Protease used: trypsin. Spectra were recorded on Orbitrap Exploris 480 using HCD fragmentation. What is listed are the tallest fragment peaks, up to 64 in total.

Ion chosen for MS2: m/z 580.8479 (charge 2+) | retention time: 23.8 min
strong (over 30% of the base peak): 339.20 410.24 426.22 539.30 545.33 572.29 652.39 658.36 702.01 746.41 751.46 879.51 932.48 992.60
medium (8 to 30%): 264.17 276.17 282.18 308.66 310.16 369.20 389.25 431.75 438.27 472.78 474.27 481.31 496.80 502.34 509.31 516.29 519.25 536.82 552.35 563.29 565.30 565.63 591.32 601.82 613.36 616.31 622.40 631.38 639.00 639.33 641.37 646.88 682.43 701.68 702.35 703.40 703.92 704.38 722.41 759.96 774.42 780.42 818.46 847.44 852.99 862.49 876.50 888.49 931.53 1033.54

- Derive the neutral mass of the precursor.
  A neutral mass of 1159.681 Da follows from (m/z − 1.00728) × 2.

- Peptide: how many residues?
  Length: 11 residues.

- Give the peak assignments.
  b3-18 264.17, b3 282.18, internal-PLQ 339.20, y3 369.20, b4 410.24, y4 426.22, y8-17^2 431.75, internal-PLQV 438.27, y9^2 496.80, b5 509.31, y10-17^2 536.82, y5 539.30, y10^2 545.33, b6 622.40, y6 652.39, y7 751.46, y8-17 862.49, y8 879.51, y9 992.60

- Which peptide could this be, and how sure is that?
  APLQVLLGHGR
Est. probability: 99%

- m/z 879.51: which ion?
  The peak at m/z 879.51 is y8: the last 8 residues (QVLLGHGR), charge 1+.